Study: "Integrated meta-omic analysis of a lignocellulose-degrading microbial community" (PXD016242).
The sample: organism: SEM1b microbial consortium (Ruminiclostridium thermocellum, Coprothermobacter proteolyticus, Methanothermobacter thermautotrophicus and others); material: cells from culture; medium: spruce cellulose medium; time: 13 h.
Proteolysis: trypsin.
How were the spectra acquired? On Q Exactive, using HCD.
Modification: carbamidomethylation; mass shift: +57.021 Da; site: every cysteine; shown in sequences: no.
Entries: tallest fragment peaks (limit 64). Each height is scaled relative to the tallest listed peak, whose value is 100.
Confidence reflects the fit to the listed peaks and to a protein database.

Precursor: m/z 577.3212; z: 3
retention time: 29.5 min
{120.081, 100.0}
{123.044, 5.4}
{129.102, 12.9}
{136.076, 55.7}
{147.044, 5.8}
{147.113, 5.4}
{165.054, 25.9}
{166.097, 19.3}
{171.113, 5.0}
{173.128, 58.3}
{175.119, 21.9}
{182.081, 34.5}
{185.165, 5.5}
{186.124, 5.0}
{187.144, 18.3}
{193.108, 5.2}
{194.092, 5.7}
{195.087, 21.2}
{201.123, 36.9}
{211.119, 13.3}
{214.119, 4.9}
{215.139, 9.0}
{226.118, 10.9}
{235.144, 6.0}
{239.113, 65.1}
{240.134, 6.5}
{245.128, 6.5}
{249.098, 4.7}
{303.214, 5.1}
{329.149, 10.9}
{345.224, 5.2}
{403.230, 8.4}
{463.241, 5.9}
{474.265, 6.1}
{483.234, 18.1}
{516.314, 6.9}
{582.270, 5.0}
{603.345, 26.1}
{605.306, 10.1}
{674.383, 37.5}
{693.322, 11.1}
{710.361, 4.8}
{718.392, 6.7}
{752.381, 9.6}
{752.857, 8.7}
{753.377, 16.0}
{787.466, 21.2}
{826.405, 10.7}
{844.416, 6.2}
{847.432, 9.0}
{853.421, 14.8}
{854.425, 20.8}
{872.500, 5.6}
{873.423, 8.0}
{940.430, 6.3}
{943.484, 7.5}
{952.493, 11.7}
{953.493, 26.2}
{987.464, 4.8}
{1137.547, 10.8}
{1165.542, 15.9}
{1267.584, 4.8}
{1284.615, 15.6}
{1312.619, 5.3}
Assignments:
y1: 175.119
y3: 403.230
b10-H2O(2+): 463.241
y4: 516.314
y5: 603.345
y6: 674.383
y7: 787.466
b9-H2O: 826.405
b9: 844.416
b10: 943.484
Putative IDs: {"ENGKGTVGTVIASLVER": "90%"}
Modifications: none
Molecular formula: C73H128N22O26
Monoisotopic mass: 1728.9370 Da
Precursor mass error: +2.7 ppm
Protein: Methyl-coenzyme M reductase subunit beta (mcrB, A0A842YRG5)
Residues: 258-274
Protein's organism: Methanothermobacter thermautotrophicus
Neutral mass: 1728.942 Da